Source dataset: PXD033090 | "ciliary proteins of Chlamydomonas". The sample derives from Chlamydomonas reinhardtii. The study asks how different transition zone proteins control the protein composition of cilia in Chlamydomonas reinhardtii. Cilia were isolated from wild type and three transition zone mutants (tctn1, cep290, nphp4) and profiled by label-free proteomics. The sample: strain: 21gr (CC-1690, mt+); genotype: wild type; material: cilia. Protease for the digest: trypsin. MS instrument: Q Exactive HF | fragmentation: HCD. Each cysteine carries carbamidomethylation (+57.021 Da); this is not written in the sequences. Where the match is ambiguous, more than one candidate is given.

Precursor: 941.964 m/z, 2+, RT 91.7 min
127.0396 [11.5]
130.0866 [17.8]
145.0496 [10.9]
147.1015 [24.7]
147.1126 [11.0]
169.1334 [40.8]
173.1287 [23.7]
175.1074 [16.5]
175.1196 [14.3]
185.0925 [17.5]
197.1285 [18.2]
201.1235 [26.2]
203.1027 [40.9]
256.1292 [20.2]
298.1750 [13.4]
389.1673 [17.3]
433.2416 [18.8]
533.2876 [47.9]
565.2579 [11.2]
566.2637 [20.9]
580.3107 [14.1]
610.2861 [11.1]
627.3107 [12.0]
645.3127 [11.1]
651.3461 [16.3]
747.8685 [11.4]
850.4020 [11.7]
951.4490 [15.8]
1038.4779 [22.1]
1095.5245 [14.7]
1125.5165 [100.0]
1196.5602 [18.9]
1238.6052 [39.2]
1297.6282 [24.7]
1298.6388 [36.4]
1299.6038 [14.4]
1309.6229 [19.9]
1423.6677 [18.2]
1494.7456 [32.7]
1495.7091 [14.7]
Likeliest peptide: SLSTANAISSTTTDGGLMR
ID confidence: near certain, 99%
Not ruled out: none
Modified residues: none
Monoisotopic mass: 1881.9102 Da
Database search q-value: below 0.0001
Protein: Uncharacterized protein (CHLRE_16g680250v5, A0A2K3CV38)
Location: 213-231
Precursor neutral mass: 1881.913 Da
Fragment annotation:
127.0396 [11.5] (n/a)
130.0866 [17.8] (n/a)
145.0496 [10.9] (n/a)
147.1015 [24.7] (n/a)
147.1126 [11.0] (n/a)
169.1334 [40.8] (n/a)
173.1287 [23.7] (a2+)
175.1074 [16.5] (n/a)
175.1196 [14.3] (y1+)
185.0925 [17.5] (n/a)
197.1285 [18.2] (n/a)
201.1235 [26.2] (b2+)
203.1027 [40.9] (n/a)
256.1292 [20.2] (n/a)
298.1750 [13.4] (n/a)
389.1673 [17.3] (n/a)
433.2416 [18.8] (n/a)
533.2876 [47.9] (y5+)
565.2579 [11.2] (n/a)
566.2637 [20.9] (n/a)
580.3107 [14.1] (n/a)
610.2861 [11.1] (n/a)
627.3107 [12.0] (b7-H2O+)
645.3127 [11.1] (b7+)
651.3461 [16.3] (n/a)
747.8685 [11.4] (y15++)
850.4020 [11.7] (y8+)
951.4490 [15.8] (y9+)
1038.4779 [22.1] (y10+)
1095.5245 [14.7] (n/a)
1125.5165 [100.0] (y11+)
1196.5602 [18.9] (n/a)
1238.6052 [39.2] (y12+)
1297.6282 [24.7] (n/a)
1298.6388 [36.4] (n/a)
1299.6038 [14.4] (n/a)
1309.6229 [19.9] (y13+)
1423.6677 [18.2] (y14+)
1494.7456 [32.7] (y15+)
1495.7091 [14.7] (n/a)
Probable second peptide in the scan: TTADPVTTDDTIAFSAGAK, charge 2, m/z 941.46; its peaks: y1+ 147.11; b2+ 203.10; b4+ 389.17; y5+ 433.24; y6+ 580.31; y7+ 651.35; y11+ 1095.52; y13+ 1297.63